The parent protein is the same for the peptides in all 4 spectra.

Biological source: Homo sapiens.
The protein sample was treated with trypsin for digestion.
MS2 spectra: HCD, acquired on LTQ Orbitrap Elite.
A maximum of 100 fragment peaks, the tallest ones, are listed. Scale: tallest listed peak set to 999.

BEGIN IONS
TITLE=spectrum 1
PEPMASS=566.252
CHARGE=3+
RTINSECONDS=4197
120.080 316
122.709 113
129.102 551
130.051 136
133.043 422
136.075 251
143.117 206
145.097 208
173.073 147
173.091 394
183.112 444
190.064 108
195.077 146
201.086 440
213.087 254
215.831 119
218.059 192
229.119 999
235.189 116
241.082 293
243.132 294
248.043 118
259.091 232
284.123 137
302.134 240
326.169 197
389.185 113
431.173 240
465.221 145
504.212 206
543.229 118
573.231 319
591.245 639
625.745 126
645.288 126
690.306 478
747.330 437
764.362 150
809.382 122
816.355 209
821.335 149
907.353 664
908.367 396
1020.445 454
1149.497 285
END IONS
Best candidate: KMEDSVGC[Carbamidomethyl]LETAEEV, 0.99
Peaks accounted for: [(133.043, "imm C(cam)"), (229.119, "y2-H2O"), (284.123, "internal-DSV-H2O"), (302.134, "internal-DSV"), (389.185, "b3"), (431.173, "internal-EDSV"), (504.212, "b4"), (573.231, "b5-H2O"), (591.245, "b5"), (690.306, "b6"), (747.330, "b7"), (907.353, "b8"), (1020.445, "b9"), (1149.497, "b10")]

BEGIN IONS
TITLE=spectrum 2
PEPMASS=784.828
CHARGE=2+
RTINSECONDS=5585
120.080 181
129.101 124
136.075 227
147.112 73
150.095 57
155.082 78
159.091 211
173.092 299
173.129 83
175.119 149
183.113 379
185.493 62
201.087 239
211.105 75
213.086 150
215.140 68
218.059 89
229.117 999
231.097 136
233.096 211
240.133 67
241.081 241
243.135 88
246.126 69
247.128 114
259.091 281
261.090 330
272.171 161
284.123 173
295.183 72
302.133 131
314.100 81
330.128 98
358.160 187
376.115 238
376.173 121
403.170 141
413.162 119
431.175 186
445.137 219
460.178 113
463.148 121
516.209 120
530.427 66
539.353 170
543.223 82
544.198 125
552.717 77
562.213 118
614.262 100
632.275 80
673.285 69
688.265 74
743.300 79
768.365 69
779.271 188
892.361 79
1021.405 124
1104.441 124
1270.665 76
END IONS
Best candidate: MEDSVGC[Carbamidomethyl]LETAEEV, 0.99
Peaks accounted for: [(229.117, "y2-H2O"), (233.096, "a2"), (247.128, "y2"), (261.090, "b2"), (284.123, "internal-DSV-H2O"), (302.133, "internal-DSV"), (330.128, "internal-AEE"), (358.160, "y3-H2O"), (376.115, "b3"), (376.173, "y3"), (431.175, "internal-EDSV"), (445.137, "b4-H2O"), (463.148, "b4"), (544.198, "b5-H2O"), (562.213, "b5"), (779.271, "b7"), (892.361, "b8"), (1021.405, "b9"), (1104.441, "b10-H2O")]

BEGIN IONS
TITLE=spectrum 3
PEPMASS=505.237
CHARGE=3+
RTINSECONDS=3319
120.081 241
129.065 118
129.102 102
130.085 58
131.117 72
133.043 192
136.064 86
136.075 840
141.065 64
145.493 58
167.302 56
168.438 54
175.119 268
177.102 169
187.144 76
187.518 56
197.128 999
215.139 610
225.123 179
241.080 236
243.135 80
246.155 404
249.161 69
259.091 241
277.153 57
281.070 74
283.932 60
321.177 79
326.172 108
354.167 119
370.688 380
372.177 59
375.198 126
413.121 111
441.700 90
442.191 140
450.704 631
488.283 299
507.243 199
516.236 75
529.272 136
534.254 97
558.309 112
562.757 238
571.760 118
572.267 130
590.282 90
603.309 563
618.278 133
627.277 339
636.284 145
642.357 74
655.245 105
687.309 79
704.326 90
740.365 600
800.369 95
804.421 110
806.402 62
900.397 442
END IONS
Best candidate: ELEEIC[Carbamidomethyl]HDLEAR, 0.99
Peaks accounted for: [(133.043, "imm C(cam)"), (175.119, "y1"), (215.139, "a2"), (225.123, "b2-H2O"), (241.080, "internal-EE-H2O"), (243.135, "b2"), (246.155, "y2"), (259.091, "internal-EE"), (354.167, "b3-H2O"), (370.688, "y6 2+"), (372.177, "b3"), (375.198, "y3"), (413.121, "internal-C[Carbamidomethyl]HD"), (441.700, "y7-H2O 2+"), (442.191, "y7-NH3 2+"), (450.704, "y7 2+"), (488.283, "y4"), (507.243, "y8 2+"), (562.757, "y9-H2O 2+"), (571.760, "y9 2+"), (603.309, "y5"), (627.277, "y10-H2O 2+"), (636.284, "y10 2+"), (740.365, "y6"), (900.397, "y7")]

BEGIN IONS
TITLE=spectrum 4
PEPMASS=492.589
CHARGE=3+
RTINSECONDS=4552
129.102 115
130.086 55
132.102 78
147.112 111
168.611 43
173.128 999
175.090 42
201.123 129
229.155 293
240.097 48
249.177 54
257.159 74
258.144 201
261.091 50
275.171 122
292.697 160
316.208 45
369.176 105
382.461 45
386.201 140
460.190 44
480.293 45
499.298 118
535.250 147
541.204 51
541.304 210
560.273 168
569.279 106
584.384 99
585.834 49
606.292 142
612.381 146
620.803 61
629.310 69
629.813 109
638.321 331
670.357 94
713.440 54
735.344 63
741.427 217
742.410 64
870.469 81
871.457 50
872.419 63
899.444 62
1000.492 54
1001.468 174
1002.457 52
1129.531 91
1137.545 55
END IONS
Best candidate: SLARALEEAMEQK, 0.99
Peaks accounted for: [(129.102, "y1-H2O"), (130.086, "y1-NH3"), (147.112, "y1"), (173.128, "a2"), (201.123, "b2"), (257.159, "y2-H2O"), (258.144, "y2-NH3"), (261.091, "internal-ME"), (275.171, "y2"), (386.201, "y3-H2O"), (499.298, "b5"), (535.250, "y4"), (584.384, "a6"), (606.292, "y5"), (612.381, "b6"), (629.310, "y11-H2O 2+"), (629.813, "y11-NH3 2+"), (638.321, "y11 2+"), (735.344, "y6"), (741.427, "b7"), (870.469, "b8")]

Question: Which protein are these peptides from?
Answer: Myosin-9 (MYH9, P35579).